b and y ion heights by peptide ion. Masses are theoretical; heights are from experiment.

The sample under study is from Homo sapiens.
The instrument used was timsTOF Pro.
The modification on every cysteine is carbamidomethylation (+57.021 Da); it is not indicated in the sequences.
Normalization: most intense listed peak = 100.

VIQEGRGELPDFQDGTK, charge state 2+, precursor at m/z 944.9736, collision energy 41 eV
420.209 56 y4
683.383 52 b6
695.336 100 y6
907.416 83 y8
982.532 96 b9
1020.500 75 y9
1194.611 15 b11

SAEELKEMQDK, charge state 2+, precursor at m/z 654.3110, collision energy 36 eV
417.162 70 b4
521.239 100 y4
650.281 75 y5
778.376 89 y6
787.383 49 b7
891.460 48 y7
1020.503 65 y8
1149.546 23 y9
1161.509 44 b10

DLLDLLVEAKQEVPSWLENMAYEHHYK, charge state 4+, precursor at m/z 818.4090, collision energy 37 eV
310.176 48 y2
342.202 65 b3
357.172 26 y5^2+
438.704 36 y6^2+
447.235 23 y3
457.229 100 b4
539.742 29 y8^2+
570.313 34 b5
584.294 52 y4
596.764 50 y9^2+
619.853 29 b11^2+
661.285 48 y10^2+
683.397 44 b6
713.337 66 y5
717.827 49 y11^2+
782.435 23 b14^2+
782.466 23 b7
810.867 43 y12^2+
854.383 22 y13^2+
876.400 75 y6
902.909 97 y14^2+
911.508 23 b8
947.437 18 y7
952.443 35 y15^2+
1016.965 43 y16^2+
1078.478 21 y8
1145.042 31 y18^2+
1180.560 5 y19^2+
1192.520 18 y9
1238.699 30 b11
1245.081 25 y20^2+
1294.616 31 y21^2+
1321.563 22 y10
1351.158 42 y22^2+
1367.742 19 b12
1434.647 26 y11
1466.810 12 b13

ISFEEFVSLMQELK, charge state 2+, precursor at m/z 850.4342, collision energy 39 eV
517.298 63 y4
648.339 67 y5
753.345 60 b6
848.455 100 y7
852.414 8 b7
1094.591 42 y9
1223.634 50 y10

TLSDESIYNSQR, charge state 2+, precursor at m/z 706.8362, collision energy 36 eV
390.210 57 y3
504.252 86 y4
546.241 76 b5
633.273 100 b6
667.316 23 y5
780.400 61 y6
867.432 54 y7
909.420 47 b8
996.474 31 y8
1111.501 78 y9
1198.533 69 y10

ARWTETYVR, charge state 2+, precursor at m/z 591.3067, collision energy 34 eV
515.273 54 b4
538.298 80 y4
644.315 70 b5
745.363 75 b6
768.389 58 y6
908.426 69 b7
954.468 100 y7

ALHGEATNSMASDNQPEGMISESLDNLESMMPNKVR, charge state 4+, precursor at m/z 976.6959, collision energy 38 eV
322.187 100 b3
506.729 97 b10^2+
542.248 40 b11^2+
579.289 75 b6
585.764 65 b12^2+
700.299 83 b14^2+
764.328 93 b15^2+
773.889 78 y13^2+
794.379 92 b8
877.376 57 b17^2+
881.411 42 b9
881.927 60 y15^2+
925.443 24 y16^2+
962.491 81 y8
971.407 81 b19^2+
1012.452 65 b10
1076.016 47 y19^2+
1083.489 57 b11
1140.537 80 y20^2+
1170.521 89 b12
1189.063 8 y21^2+
1253.093 66 y22^2+
1411.144 88 y25^2+
1446.662 76 y26^2+

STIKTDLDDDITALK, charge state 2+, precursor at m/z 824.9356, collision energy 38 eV
430.266 36 b4
432.282 69 y4
531.314 34 b5
646.341 57 b6
759.425 48 b7
775.420 43 y7
1104.505 100 b10
1219.605 77 y11
1347.700 52 y12

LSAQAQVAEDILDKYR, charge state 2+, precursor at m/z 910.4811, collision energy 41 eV
400.219 100 b4
466.277 37 y3
581.304 45 y4
599.315 47 b6
694.388 71 y5
698.383 40 b7
922.499 41 y7
1051.542 82 y8
1122.579 22 y9
1126.574 6 b11
1221.647 69 y10

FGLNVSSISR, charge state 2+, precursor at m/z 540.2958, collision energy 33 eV
262.151 26 y2
375.235 31 y3
432.224 22 b4
462.267 47 y4
531.293 14 b5
549.299 100 y5
648.367 41 y6
762.410 29 y7
875.495 28 y8
932.516 12 y9

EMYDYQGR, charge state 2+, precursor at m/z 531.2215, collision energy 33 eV
360.199 61 y3
523.262 100 y4
638.289 69 y5
702.244 37 b5
801.353 95 y6

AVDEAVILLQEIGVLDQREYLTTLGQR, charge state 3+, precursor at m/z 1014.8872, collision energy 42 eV
415.182 89 b4
486.219 100 b5
585.288 59 b6
698.372 65 b7
740.381 74 y12^2+
811.456 75 b8
874.968 59 y15^2+
924.540 36 b9
931.510 56 y16^2+
996.031 58 y17^2+
1060.061 48 y18^2+
1116.603 46 y19^2+
1173.145 80 y20^2+
1229.687 41 y21^2+
1279.221 57 y22^2+
1294.725 31 b12
1364.728 64 y11

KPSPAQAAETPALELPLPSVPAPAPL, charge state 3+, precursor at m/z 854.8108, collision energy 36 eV
229.155 55 y2
397.245 13 y4
440.730 62 b9^2+
565.334 100 y6
575.299 11 b12^2+
631.841 68 b13^2+
680.373 30 b7
696.362 41 b14^2+
752.904 46 b15^2+
848.488 38 y9
857.972 45 b17^2+
880.452 50 b9
950.015 77 b19^2+
981.500 33 b10
1058.625 39 y11
1149.590 29 b12
1504.801 36 b15